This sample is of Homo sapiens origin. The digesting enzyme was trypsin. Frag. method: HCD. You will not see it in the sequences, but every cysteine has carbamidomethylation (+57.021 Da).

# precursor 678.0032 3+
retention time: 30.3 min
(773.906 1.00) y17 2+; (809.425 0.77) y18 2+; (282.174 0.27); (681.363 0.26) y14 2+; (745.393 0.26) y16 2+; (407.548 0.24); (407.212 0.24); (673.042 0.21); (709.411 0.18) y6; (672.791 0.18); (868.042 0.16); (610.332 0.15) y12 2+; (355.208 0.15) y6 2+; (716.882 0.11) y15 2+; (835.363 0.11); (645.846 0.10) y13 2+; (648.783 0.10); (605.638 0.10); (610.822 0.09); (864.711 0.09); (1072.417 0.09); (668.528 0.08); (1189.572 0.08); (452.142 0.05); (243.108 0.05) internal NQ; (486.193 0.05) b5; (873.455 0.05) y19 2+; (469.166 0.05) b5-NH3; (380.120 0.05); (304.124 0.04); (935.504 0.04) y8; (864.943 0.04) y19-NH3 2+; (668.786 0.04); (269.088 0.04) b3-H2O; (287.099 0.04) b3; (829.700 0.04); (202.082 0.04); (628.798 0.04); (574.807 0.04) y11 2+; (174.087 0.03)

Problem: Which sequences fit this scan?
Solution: GDNQAGGAAAAAAAPEPPPRSR
Confidence in the match: confident

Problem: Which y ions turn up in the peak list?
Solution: y6, y8, y11, y12, y13, y14, y15, y16, y17, y18 and y19.

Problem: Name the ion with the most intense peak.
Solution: For m/z 773.906, the assignment is y17 2+: the last 17 residues (GGAAAAAAAPEPPPRSR), charge 2+.

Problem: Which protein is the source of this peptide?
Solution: Insulin receptor substrate 4 (IRS4, O14654), residues 1199 to 1220.

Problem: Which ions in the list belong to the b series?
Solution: b3 and b5.